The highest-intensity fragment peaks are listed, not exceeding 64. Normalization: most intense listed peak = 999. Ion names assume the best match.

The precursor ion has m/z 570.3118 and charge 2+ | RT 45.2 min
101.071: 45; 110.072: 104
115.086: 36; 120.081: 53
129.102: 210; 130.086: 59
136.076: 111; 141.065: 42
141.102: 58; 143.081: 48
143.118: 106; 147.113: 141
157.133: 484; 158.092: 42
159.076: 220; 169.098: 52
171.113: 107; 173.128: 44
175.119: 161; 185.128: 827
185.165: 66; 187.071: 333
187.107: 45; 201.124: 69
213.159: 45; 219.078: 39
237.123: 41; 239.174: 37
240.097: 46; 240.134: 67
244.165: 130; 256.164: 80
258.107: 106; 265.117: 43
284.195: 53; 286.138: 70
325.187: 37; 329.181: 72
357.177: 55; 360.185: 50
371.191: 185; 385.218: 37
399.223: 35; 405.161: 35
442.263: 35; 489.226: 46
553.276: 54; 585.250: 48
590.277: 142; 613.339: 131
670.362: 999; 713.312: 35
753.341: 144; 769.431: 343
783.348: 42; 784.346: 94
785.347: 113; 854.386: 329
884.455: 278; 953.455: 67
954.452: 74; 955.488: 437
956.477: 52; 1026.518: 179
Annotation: 175.119 -> y1 +R, 613.339 -> y6, 670.362 -> y7 +G, 769.431 -> y8 +V, 385.218 -> y8++, 884.455 -> y9 +D, 955.488 -> y10 +A, 1026.518 -> y11 +A, 185.128 -> b2 +LA, 256.164 -> b3 +A, 371.191 -> b4 +D, 158.092 -> y1-NH3, 157.133 -> a2, 115.086 -> int. AA-CO, 143.081 -> int. AA, 159.076 -> int. AD-CO, 187.071 -> int. AD, 240.097 -> int. GAE(-18.01), 258.107 -> int. AAD, 286.138 -> int. ADV, 357.177 -> int. AADV
Ranked matches: {"LAADVGKAGAE(-18.01)R": "80%"}
Neutral mass: 1138.609 Da

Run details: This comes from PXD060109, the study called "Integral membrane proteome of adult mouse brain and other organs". Derived from Mus musculus. Sample conditions: genotype: wild type; material: intestine; extract: integral membrane fraction (carbonate-extracted); time: adult. The digest was prepared with trypsin.